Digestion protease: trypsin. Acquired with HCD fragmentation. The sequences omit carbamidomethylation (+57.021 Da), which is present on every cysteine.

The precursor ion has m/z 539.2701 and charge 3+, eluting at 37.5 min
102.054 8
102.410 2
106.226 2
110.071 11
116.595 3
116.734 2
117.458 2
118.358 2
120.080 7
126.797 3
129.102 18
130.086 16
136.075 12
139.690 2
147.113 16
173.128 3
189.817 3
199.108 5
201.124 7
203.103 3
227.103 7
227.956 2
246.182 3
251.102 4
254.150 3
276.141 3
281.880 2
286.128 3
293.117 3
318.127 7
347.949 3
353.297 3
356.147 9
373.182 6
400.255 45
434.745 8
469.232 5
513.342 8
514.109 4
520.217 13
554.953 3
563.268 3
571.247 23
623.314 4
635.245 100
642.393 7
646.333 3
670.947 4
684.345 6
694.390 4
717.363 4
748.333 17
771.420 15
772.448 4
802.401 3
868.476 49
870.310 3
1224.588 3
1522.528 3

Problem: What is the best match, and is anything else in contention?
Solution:
1) RDTM(ox)DLPEELPGVK [very high]

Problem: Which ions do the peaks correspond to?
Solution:
147.113 → y1
246.182 → y2
400.255 → y4
513.342 → y5
642.393 → y6
771.420 → y7
868.476 → y8
434.745 → y8^2
373.182 → b3
520.217 → b4
635.245 → b5
318.127 → b5^2
748.333 → b6
129.102 → y1-H2O
130.086 → y1-NH3
571.247 → b5-CH4SO
199.108 → internal-PE-CO
227.103 → internal-PE
254.150 → internal-PGV
356.147 → internal-PEE
469.232 → internal-LPEE
102.054 → imm E

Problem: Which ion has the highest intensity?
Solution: For m/z 635.245, the assignment is b5: the first 5 residues (RDTMD), charge 1+.

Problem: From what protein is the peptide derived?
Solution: Methylmalonyl-CoA mutase, mitochondrial (MMUT, P22033), residues 76 to 89.

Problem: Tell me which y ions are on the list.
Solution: y1, y2, y4, y5, y6, y7 and y8.